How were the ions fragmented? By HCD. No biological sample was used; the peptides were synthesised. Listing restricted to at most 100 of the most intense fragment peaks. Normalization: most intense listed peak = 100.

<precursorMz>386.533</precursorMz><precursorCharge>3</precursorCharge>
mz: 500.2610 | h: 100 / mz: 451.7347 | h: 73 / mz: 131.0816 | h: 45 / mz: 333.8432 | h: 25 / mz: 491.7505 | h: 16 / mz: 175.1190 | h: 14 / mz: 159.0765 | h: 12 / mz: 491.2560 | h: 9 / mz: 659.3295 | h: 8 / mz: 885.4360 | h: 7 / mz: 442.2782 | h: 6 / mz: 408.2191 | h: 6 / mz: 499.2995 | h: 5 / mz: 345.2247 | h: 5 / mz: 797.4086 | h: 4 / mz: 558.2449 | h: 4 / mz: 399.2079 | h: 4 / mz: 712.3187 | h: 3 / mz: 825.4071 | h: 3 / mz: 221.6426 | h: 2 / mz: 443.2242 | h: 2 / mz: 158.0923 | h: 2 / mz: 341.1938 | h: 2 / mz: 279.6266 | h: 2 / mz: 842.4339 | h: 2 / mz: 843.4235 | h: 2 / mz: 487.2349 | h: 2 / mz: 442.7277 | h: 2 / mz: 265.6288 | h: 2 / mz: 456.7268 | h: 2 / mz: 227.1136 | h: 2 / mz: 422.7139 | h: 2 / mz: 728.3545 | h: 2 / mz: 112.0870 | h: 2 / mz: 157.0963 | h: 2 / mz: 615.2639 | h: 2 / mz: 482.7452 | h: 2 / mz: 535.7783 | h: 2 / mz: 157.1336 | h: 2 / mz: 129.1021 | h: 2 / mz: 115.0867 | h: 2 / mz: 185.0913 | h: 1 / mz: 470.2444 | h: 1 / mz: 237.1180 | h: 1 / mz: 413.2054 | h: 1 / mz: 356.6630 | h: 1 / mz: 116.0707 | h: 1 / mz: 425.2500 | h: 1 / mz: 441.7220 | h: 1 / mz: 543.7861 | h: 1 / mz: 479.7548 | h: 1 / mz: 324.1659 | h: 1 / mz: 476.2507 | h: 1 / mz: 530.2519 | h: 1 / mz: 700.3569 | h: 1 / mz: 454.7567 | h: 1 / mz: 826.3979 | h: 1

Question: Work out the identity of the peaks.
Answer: {"175.1190": "y(1)", "345.2247": "y(3)", "442.2782": "y(4)", "221.6426": "y(4) 2+", "499.2995": "y(5)", "659.3295": "y(6)", "408.2191": "y(7) 2+", "451.7347": "y(8) 2+", "500.2610": "y(9) 2+", "333.8432": "y(9) 3+", "535.7783": "y(10) 2+", "159.0765": "b(2)", "158.0923": "y(1)-NH3", "425.2500": "y(4)-NH3", "885.4360": "y(8)-NH3", "442.7277": "y(8)-H2O 2+", "443.2242": "y(8)-NH3 2+", "491.2560": "y(9)-H2O 2+", "491.7505": "y(9)-NH3 2+", "131.0816": "a(2)", "157.0963": "internal PS-CO", "185.0913": "internal PS", "341.1938": "internal PSR", "558.2449": "internal PSRC[+57.0215]G", "112.0870": "Imm-R-NH3"}

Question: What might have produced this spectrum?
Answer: SAPSRC[+57.0215]GPGLR
Conf.: very high